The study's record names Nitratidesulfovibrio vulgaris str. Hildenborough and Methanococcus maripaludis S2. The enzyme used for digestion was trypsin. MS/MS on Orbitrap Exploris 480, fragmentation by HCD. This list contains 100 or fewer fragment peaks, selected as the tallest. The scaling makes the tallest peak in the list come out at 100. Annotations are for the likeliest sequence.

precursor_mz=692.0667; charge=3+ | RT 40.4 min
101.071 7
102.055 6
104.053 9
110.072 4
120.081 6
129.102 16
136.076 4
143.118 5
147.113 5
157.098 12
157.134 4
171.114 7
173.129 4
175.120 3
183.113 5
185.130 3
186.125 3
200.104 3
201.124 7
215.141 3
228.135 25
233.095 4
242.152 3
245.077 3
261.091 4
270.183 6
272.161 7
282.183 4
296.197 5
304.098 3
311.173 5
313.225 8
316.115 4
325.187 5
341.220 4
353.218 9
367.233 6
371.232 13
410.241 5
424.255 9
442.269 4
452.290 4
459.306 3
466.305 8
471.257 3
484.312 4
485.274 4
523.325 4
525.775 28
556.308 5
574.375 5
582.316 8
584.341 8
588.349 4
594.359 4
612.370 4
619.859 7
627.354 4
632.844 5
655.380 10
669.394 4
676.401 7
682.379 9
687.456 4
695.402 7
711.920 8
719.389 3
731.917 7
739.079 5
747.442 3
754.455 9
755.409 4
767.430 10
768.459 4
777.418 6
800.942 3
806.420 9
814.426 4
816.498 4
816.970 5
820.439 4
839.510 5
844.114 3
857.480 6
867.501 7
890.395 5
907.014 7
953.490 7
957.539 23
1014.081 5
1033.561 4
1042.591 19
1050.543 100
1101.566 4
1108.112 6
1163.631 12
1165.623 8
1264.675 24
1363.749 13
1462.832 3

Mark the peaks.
[(102.06, "immonium E"), (104.05, "immonium M"), (120.08, "immonium F"), (129.10, "a_2"), (143.12, "VA-CO internal"), (157.10, "b_2"), (157.13, "AL-CO internal"), (171.11, "VA internal"), (173.13, "TV-CO internal"), (175.12, "y_1"), (183.11, "TV-H2O internal"), (185.13, "AL internal"), (186.13, "GK internal"), (201.12, "TV internal"), (215.14, "LT internal"), (228.14, "b_3"), (233.10, "ME-CO internal"), (242.15, "GAL internal"), (261.09, "ME internal"), (270.18, "VAV internal"), (272.16, "TVA internal"), (313.23, "a_4"), (341.22, "b_4"), (371.23, "TVAV internal"), (424.26, "b_5-H2O"), (442.27, "b_5"), (459.31, "y_4"), (523.33, "b_6-H2O"), (525.78, "y_9(2+)"), (582.32, "y_10(2+)"), (588.35, "y_5"), (594.36, "b_7-H2O"), (612.37, "b_7"), (632.84, "y_11(2+)"), (682.38, "y_12(2+)"), (719.39, "y_6"), (731.92, "y_13(2+)"), (767.43, "y_14(2+)"), (806.42, "y_7"), (816.97, "y_15(2+)"), (867.50, "y_16(2+)"), (953.49, "y_8"), (1050.54, "y_9"), (1163.63, "y_10"), (1264.68, "y_11"), (1363.75, "y_12"), (1462.83, "y_13")]

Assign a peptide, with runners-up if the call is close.
VGALTVAVVTLPFSMEGKVR
Probability: 99%

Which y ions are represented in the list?
y1, y4, y5, y6, y7, y8, y9, y10, y11, y12, y13, y14, y15 and y16.

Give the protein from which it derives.
Cell division protein FtsZ (ftsZ, Q6LXB6, Methanococcus maripaludis), residues 148 to 167.